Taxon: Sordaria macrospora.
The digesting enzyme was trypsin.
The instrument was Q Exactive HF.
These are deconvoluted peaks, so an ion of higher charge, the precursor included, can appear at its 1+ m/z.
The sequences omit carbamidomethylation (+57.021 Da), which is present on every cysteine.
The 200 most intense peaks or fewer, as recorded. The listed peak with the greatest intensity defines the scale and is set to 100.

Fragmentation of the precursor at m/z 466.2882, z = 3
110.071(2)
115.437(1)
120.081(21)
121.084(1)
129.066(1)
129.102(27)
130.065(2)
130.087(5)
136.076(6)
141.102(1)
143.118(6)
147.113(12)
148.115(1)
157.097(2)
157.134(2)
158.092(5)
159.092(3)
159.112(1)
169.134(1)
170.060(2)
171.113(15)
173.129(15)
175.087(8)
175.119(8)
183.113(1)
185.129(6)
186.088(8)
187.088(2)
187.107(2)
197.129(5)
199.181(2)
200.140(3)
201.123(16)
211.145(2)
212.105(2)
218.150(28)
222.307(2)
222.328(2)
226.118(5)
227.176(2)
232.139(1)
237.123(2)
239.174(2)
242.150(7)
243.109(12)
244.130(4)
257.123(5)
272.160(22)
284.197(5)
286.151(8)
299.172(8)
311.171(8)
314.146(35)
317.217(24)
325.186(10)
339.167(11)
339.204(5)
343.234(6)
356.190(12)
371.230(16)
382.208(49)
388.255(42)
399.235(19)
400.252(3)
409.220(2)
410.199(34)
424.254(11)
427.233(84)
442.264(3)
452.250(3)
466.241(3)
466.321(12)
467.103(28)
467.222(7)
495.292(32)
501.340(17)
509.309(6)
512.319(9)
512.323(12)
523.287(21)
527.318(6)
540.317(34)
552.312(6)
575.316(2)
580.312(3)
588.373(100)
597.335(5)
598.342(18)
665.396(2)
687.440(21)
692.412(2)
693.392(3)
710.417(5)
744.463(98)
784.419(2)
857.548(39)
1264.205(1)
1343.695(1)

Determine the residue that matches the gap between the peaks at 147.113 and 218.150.
They sit 71.037 apart, and that matches alanine (A) (residue mass 71.037).

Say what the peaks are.
147.113 y1
218.150 y2
317.217 y3
159.112 y3²⁺
388.255 y4
501.340 y5
588.373 y6
687.440 y7
744.463 y8
857.548 y9
171.113 b2
242.150 b3
356.190 b4
427.233 b5
540.317 b6
710.417 b8
129.102 y1-H2O
130.087 y1-NH3
200.140 y2-H2O
201.123 y2-NH3
371.230 y4-NH3
339.167 b4-NH3
409.220 b5-H2O
410.199 b5-NH3
523.287 b6-NH3
692.412 b8-H2O
693.392 b8-NH3
143.118 a2
399.235 a5
512.319 a6
129.066 internal-GA
157.097 internal-GV
157.134 internal-AI-CO
158.092 internal-AN-CO
185.129 internal-AI
186.088 internal-AN
187.107 internal-VS
199.181 internal-IL-CO
226.118 internal-GVS-H2O
227.176 internal-IL
243.109 internal-GAN
244.130 internal-GVS
257.123 internal-ANA
272.160 internal-SLA
284.197 internal-ILG
299.172 internal-NAI
314.146 internal-GANA
148.115 y1 isotope

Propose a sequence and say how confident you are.
LGANAILGVSLAVAK (very high)